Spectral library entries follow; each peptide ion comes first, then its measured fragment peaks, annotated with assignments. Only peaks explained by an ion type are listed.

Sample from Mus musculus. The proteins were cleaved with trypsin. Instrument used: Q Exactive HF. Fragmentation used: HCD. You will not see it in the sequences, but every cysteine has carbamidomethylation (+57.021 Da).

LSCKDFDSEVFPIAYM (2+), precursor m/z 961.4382
120.0806/46% = immonium F
136.0754/57% = immonium Y
150.0583/20% = y1
183.1487/61% = PI-CO internal
207.1120/39% = AY-CO internal
211.1436/64% = PI internal
217.1329/7% = FP-CO internal
235.1067/42% = AY internal
245.1276/11% = FP internal
282.1804/100% = PIA internal
313.1201/50% = y2
358.2117/9% = FPI internal
384.1565/10% = y3
429.2469/12% = FPIA internal
445.2444/21% = PIAY internal
594.2941/50% = y5
604.2709/9% = b5
741.3598/18% = y6
751.3405/11% = b6
866.3686/10% = b7
1082.4398/16% = b9
1163.4968/8% = b10-H2O
1181.5112/29% = b10
1310.5664/10% = b11-H2O
1328.5873/34% = b11
Assignment confidence: 99%

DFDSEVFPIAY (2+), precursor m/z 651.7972
120.0806/41% = immonium F
136.0752/52% = immonium Y
182.0806/100% = y1
183.1488/37% = PI-CO internal
211.1438/32% = PI internal
235.1071/50% = a2
253.1175/56% = y2
263.1023/22% = b2
282.1800/25% = PIA internal
316.1496/12% = SEV internal
378.1277/13% = b3
431.1748/10% = DSEV internal
463.2550/26% = y4
576.1896/11% = b5-H2O
594.2041/11% = b5
610.3201/9% = y5
693.2690/20% = b6
840.3387/11% = b7
Assignment confidence: 99%

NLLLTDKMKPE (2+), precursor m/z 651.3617
102.0551/10% = immonium E
199.1802/14% = LL-CO internal
200.1389/96% = a2
215.1388/12% = LT internal
227.1748/10% = LL internal
228.1337/69% = b2
245.1125/100% = y2
341.2178/61% = b3
373.2067/12% = y3
476.2157/12% = TDKM internal
537.7955/10% = y9++
632.3423/11% = y5
848.4151/24% = y7
929.5098/10% = b8
961.5015/28% = y8
1057.6053/12% = b9
1074.5818/17% = y9
Assignment confidence: 99%